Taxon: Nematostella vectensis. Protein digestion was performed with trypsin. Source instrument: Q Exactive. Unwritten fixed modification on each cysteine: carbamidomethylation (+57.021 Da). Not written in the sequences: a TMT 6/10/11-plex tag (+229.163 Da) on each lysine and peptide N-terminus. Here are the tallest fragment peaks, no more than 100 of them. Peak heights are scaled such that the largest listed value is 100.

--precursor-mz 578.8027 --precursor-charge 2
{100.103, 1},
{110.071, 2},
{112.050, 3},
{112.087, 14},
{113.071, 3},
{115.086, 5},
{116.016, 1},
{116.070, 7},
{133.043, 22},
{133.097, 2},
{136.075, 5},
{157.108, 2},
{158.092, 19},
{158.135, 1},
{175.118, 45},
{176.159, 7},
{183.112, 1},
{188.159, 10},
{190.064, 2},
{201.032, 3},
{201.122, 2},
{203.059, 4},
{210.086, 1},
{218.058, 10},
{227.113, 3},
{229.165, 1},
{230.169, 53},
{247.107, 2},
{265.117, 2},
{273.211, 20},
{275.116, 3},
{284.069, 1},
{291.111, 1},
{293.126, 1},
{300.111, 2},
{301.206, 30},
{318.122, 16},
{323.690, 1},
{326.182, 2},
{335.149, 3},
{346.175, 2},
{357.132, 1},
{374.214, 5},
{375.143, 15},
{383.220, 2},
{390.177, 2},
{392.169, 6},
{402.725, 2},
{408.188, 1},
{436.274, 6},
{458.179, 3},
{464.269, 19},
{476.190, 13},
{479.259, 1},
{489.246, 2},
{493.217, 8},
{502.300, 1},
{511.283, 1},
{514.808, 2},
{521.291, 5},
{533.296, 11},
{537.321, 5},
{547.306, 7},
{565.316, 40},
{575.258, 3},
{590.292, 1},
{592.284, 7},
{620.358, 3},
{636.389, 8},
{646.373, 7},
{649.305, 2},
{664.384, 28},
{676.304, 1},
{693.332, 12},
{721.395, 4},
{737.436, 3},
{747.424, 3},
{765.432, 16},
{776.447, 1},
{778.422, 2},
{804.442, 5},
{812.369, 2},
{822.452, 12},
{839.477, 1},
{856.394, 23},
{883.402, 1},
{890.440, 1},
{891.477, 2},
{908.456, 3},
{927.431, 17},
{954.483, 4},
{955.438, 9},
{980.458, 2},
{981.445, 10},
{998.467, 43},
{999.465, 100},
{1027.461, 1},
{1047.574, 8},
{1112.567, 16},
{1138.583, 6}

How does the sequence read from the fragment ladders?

Precursor m/z = 578.8027, charge = 2+, neutral mass = 1155.591 Da.

Reading the y ions from the C-terminus, with water plus a proton (19.018) as the start:
y1 175.118: +156.100 = R
y2 335.149: +160.031 = C(+57.02)
y3 392.169: +57.020 = G
y4 493.217: +101.048 = T
y5 592.284: +99.067 = V
y6 693.332: +101.048 = T
y7 856.394: +163.062 = Y
Last y ion to whole peptide (MH+): 300.20 = A with the terminal +229.16

b series, reading in from the N-terminus, initial value a proton (1.007):
b1 301.206: +300.199 = A with the terminal +229.16
b2 464.269: +163.063 = Y
b3 565.316: +101.047 = T
b4 664.384: +99.068 = V
b5 765.432: +101.048 = T
b6 822.452: +57.020 = G
Final b -> MH+ less water: 316.14 = a gap that may be C(+57.02) + R (this step gives no order)

The sequence assigned to this spectrum is AYTVTGCR, and its computed mass is 1155.591 Da.

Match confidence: 0.99
What each peak is:
cleaved tag	230.169
y1	175.118
b3	565.316
b1	301.206
b4	664.384
y7	856.394
immonium C(cam)	133.043
a1	273.211
y1-NH3	158.092
b2	464.269
b5	765.432
y2-NH3	318.122
y3-NH3	375.143
immonium R-NH3	112.087
y4-NH3	476.190
y6	693.332
b6	822.452
int. GC	218.058
y4	493.217
a4	636.389
b3-H2O	547.306
y5	592.284
b4-H2O	646.373
y3	392.169
a2	436.274
immonium Y	136.075
b6-H2O	804.442
a3	537.321
b5-H2O	747.424
y2	335.149
a5	737.436
y5-NH3	575.258
int. YT	265.117
int. TV	201.122
int. GC-CO	190.064
y1-H2O	157.108
int. YT-H2O	247.107
y6-NH3	676.304
int. TV-H2O	183.112